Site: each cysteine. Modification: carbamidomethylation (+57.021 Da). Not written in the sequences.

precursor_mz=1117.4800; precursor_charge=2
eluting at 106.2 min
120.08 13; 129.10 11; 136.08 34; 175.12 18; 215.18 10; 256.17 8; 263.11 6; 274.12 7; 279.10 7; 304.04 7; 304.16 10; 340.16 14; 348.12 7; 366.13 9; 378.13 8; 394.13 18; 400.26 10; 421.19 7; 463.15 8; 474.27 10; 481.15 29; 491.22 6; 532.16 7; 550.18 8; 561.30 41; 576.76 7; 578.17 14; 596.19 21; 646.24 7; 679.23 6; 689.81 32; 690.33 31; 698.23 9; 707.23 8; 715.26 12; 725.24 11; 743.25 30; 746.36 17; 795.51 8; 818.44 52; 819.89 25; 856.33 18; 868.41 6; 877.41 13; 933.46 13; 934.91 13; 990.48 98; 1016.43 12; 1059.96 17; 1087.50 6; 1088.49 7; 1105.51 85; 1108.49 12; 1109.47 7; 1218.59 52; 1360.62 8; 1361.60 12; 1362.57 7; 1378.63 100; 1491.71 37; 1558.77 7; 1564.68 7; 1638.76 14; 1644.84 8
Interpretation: N(+0.98)SYDDFLCIDGDKESGIER, 0.99
Mods: deamidation on N1; Monoisotopic mass: 2232.9481 Da; Cleavages seen: 16 of 18; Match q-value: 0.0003; From protein: Multifunctional fusion protein (rpoB, A0ABN0B7Z4); Protein positions: 33-51; Protein's organism: Helicobacter cinaedi; Order not fixed by the main ion series: S2-Y3, G16-I17
Fragment assignments: 120.08 imm. F | 136.08 imm. Y | 175.12 y1+ | 274.12 internal-LC | 279.10 internal-YD | 304.16 y2+ | 348.12 b3-H2O+ | 366.13 b3+ | 378.13 internal-DDF | 394.13 internal-YDD | 421.19 internal-FLC | 463.15 b4-H2O+ | 474.27 y4+ | 481.15 b4+ | 561.30 y5+ | 578.17 b5-H2O+ | 596.19 b5+ | 689.81 y12++ | 690.33 y6+ | 715.26 a6+ | 725.24 b6-H2O+ | 743.25 b6+ | 746.36 y13++ | 818.44 y7+ | 819.89 y14++ | 856.33 b7+ | 877.41 y15++ | 933.46 y8+ | 934.91 y16++ | 990.48 y9+ | 1059.96 y18++ | 1087.50 y10-H2O+ | 1088.49 y10-H2O+ iso1 | 1105.51 y10+ | 1218.59 y11+ | 1360.62 y12-H2O+ | 1361.60 y12-NH3+ | 1378.63 y12+ | 1491.71 y13+ | 1638.76 y14+

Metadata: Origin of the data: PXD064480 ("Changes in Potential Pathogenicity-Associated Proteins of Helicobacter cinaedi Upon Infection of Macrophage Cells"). Sample species: Helicobacter cinaedi CCUG 18818 = ATCC BAA-847. Sample conditions: strain: ATCC BAA-847. Digestion of the proteins employed trypsin. The instrument in this experiment was Q Exactive HF.